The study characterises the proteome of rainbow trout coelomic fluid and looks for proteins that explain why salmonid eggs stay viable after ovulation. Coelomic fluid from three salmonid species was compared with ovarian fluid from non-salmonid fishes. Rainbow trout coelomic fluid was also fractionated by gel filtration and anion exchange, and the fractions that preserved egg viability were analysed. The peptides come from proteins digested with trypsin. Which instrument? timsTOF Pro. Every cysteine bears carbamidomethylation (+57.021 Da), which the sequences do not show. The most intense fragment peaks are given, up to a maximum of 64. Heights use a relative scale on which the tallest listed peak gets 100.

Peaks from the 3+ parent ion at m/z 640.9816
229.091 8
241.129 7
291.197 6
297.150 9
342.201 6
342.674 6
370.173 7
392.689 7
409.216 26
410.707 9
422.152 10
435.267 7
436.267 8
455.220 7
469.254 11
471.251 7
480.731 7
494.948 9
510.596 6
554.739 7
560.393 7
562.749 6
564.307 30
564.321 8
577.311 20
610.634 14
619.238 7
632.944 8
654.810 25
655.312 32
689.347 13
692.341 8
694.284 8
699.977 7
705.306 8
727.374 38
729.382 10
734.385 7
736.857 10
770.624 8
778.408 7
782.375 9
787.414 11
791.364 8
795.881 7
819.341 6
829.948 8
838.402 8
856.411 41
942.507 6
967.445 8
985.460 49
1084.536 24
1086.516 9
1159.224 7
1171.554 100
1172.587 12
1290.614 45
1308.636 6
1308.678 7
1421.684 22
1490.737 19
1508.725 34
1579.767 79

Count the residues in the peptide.
Length: 17 residues.

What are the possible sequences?
- GGNLASIHSVEEYEFLR, high, 99%

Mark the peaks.
y9+ 1171.554 | y13+ 1579.767 | y7+ 985.460 | y10-H2O+ 1290.614 | y6+ 856.411 | y5+ 727.374 | y12+ 1508.725 | y10++ isotope 655.312 | int ASIH 409.216 | y10++ 654.810 | y8+ 1084.536 | y11+ 1421.684 | y12-H2O+ 1490.737 | int EEY 422.152 | b9-NH3++ 410.707 | b3+ 229.091 | y6-H2O+ 838.402 | y7-H2O+ 967.445 | y4+ 564.321 | y3+ 435.267 | y10+ 1308.636

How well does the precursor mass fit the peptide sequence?
Since the calculated m/z is 640.9865, the error works out to -7.7 ppm.

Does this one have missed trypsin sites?
None were missed.

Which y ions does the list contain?
y3, y4, y5, y6, y7, y8, y9, y10, y11, y12 and y13.